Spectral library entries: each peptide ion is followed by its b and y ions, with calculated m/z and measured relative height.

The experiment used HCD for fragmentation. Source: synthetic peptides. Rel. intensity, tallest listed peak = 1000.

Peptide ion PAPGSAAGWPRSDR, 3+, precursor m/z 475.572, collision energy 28
169.097 | 140 "b2"; 175.119 | 40 "y1"; 437.220 | 10 "y7++"; 472.738 | 20 "y8++"
508.257 | 30 "y9++"; 551.773 | 70 "y10++"; 552.278 | 40 "b7"; 580.284 | 240 "y11++"
628.810 | 1000 "y12++"; 664.329 | 120 "y13++"

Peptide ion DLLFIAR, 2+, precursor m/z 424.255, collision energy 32
175.119 | 250 "y1"; 229.118 | 360 "b2"; 246.156 | 100 "y2"; 342.202 | 90 "b3"
359.240 | 310 "y3"; 506.309 | 1000 "y4"; 619.393 | 860 "y5"

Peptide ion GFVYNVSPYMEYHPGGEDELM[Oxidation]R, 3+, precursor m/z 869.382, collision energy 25
205.097 | 120 "b2"; 304.166 | 160 "b3"; 467.229 | 20 "b4"; 578.756 | 10 "y10++"
581.272 | 30 "b5"; 660.288 | 10 "y11++"; 680.340 | 80 "b6"; 724.809 | 20 "y12++"
767.372 | 30 "b7"; 790.329 | 20 "y13++"; 871.861 | 20 "y14++"; 920.387 | 450 "y15++"
963.904 | 1000 "y16++"; 964.420 | 610 "b17++"; 1013.438 | 270 "y17++"; 1019.446 | 110 "y9"
1070.459 | 310 "y18++"; 1142.996 | 10 "b20++"; 1151.991 | 400 "y19++"; 1156.505 | 20 "y10"
1201.525 | 40 "y20++"; 1319.568 | 10 "y11"

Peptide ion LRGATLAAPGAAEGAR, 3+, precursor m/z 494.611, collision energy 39
175.119 | 170 "y1"; 246.156 | 10 "y2"; 270.192 | 40 "b2"; 303.178 | 260 "y3"
364.688 | 340 "y8++"; 398.251 | 20 "b4"; 432.220 | 130 "y4"; 499.299 | 130 "b5"
503.257 | 240 "y5"; 574.294 | 280 "y6"; 612.383 | 350 "b6"; 631.316 | 1000 "y7"
683.420 | 600 "b7"; 728.369 | 730 "y8"; 754.457 | 310 "b8"; 799.406 | 40 "y9"
870.443 | 20 "y10"; 908.531 | 10 "b10"

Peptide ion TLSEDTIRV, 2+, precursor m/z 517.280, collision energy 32
118.086 | 10 "y1"; 215.139 | 140 "b2"; 274.187 | 20 "y2"; 302.171 | 20 "b3"
387.271 | 10 "y3"; 410.214 | 10 "y7++"; 488.319 | 110 "y4"; 603.346 | 140 "y5"
732.389 | 120 "y6"; 819.421 | 1000 "y7"; 932.505 | 30 "y8"

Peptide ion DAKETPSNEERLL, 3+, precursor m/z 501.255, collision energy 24
132.102 | 180 "y1"; 187.071 | 120 "b2"; 245.186 | 40 "y2"; 273.132 | 40 "b5++"
315.166 | 30 "b3"; 321.658 | 110 "b6++"; 330.190 | 40 "y5++"; 365.174 | 140 "b7++"
387.211 | 210 "y6++"; 401.287 | 260 "y3"; 422.196 | 70 "b8++"; 444.209 | 80 "b4"
479.254 | 350 "y8++"; 486.717 | 140 "b9++"; 530.330 | 780 "y4"; 545.257 | 1000 "b5"
629.289 | 150 "b11++"; 642.309 | 30 "b6"; 658.346 | 210 "y11++"; 659.372 | 670 "y5"
685.831 | 180 "b12++"; 693.865 | 30 "y12++"; 729.341 | 260 "b7"; 773.415 | 520 "y6"
860.447 | 160 "y7"

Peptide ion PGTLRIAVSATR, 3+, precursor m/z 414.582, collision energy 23
155.081 | 60 "b2"; 175.119 | 20 "y1"; 217.622 | 20 "y4++"; 256.129 | 10 "b3"
263.161 | 30 "b5++"; 267.156 | 10 "y5++"; 276.167 | 10 "y2"; 319.703 | 30 "b6++"
347.204 | 30 "y3"; 355.221 | 130 "b7++"; 404.756 | 80 "b8++"; 434.236 | 160 "y4"
437.267 | 20 "y8++"; 448.272 | 20 "b9++"; 493.809 | 60 "y9++"; 533.304 | 60 "y5"
534.314 | 20 "b11++"; 544.333 | 270 "y10++"; 572.844 | 1000 "y11++"; 604.341 | 20 "y6"
709.436 | 20 "b7"

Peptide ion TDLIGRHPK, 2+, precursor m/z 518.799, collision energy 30
147.113 | 70 "y1"; 217.082 | 280 "b2"; 244.166 | 1000 "y2"; 328.690 | 70 "b6++"
330.166 | 440 "b3"; 354.219 | 160 "y6++"; 397.219 | 80 "b7++"; 410.761 | 930 "y7++"
468.275 | 240 "y8++"; 594.347 | 700 "y5"; 656.373 | 210 "b6"; 707.431 | 350 "y6"
793.432 | 810 "b7"; 820.515 | 160 "y7"

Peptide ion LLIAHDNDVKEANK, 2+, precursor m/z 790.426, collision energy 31
147.113 | 100 "y1"; 227.175 | 1000 "b2"; 261.156 | 380 "y2"; 332.193 | 410 "y3"
340.259 | 410 "b3"; 411.297 | 130 "b4"; 461.235 | 300 "y4"; 548.355 | 200 "b5"
560.311 | 20 "b10++"; 585.281 | 810 "y10++"; 589.330 | 260 "y5"; 620.799 | 820 "y11++"
624.833 | 110 "b11++"; 660.351 | 160 "b12++"; 663.382 | 190 "b6"; 677.341 | 790 "y12++"
688.399 | 270 "y6"; 717.373 | 130 "b13++"; 733.884 | 230 "y13++"; 777.425 | 50 "b7"
803.426 | 70 "y7"; 892.452 | 340 "b8"; 917.469 | 270 "y8"; 991.521 | 320 "b9"
1032.496 | 510 "y9"; 1119.616 | 130 "b10"; 1169.555 | 640 "y10"; 1240.592 | 490 "y11"
1248.658 | 90 "b11"; 1319.695 | 160 "b12"; 1353.676 | 150 "y12"; 1433.738 | 40 "b13"

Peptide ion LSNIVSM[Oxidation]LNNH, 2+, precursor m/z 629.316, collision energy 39
156.077 | 520 "y1"; 201.123 | 290 "b2"; 270.120 | 400 "y2"; 315.166 | 1000 "b3"
384.163 | 390 "y3"; 428.250 | 90 "b4"; 497.247 | 300 "y4"; 644.282 | 100 "y5"
731.314 | 390 "y6"; 830.383 | 270 "y7"; 943.467 | 30 "y8"

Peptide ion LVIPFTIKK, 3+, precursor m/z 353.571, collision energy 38
147.113 | 510 "y1"; 213.160 | 540 "b2"; 275.208 | 1000 "y2"; 326.244 | 30 "b3"
367.234 | 170 "y6++"; 388.292 | 240 "y3"; 489.340 | 480 "y4"; 636.408 | 570 "y5"
733.461 | 320 "y6"

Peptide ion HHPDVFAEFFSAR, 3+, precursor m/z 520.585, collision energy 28
175.119 | 110 "y1"; 240.632 | 70 "y4++"; 244.106 | 60 "b4++"; 246.156 | 80 "y2"
275.125 | 210 "b2"; 293.640 | 60 "b5++"; 314.166 | 80 "y5++"; 333.188 | 530 "y3"
367.174 | 230 "b6++"; 402.693 | 260 "b7++"; 467.214 | 170 "b8++"; 480.257 | 940 "y4"
487.205 | 140 "b4"; 487.740 | 10 "y8++"; 540.749 | 30 "b9++"; 586.273 | 730 "b5"
627.325 | 1000 "y5"; 733.342 | 520 "b6"; 756.367 | 570 "y6"; 804.379 | 350 "b7"
827.405 | 430 "y7"; 933.421 | 420 "b8"; 974.473 | 50 "y8"; 1080.490 | 90 "b9"

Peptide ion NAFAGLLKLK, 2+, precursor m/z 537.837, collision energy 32
147.113 | 150 "y1"; 186.087 | 1000 "b2"; 260.197 | 160 "y2"; 333.156 | 870 "b3"
336.244 | 30 "y6++"; 371.763 | 80 "y7++"; 388.292 | 230 "y3"; 404.193 | 70 "b4"
445.297 | 380 "y8++"; 461.214 | 20 "b5"; 480.816 | 180 "y9++"; 501.376 | 180 "y4"
574.298 | 30 "b6"; 614.460 | 70 "y5"; 671.481 | 610 "y6"; 687.382 | 10 "b7"
742.519 | 830 "y7"; 889.587 | 660 "y8"; 928.561 | 30 "b9"; 960.624 | 40 "y9"

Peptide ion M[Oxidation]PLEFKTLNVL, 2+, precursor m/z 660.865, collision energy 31
132.102 | 440 "y1"; 231.170 | 762 "y2"; 245.095 | 1000 "b2"; 358.180 | 940 "b3"
487.222 | 524 "b4"; 488.762 | 179 "b8++"; 545.784 | 238 "b9++"; 587.348 | 464 "y10++"
595.318 | 821 "b10++"; 634.291 | 274 "b5"; 687.440 | 286 "y6"; 834.508 | 786 "y7"
963.551 | 845 "y8"; 976.517 | 381 "b8"; 1076.635 | 536 "y9"; 1090.560 | 464 "b9"
1173.688 | 250 "y10"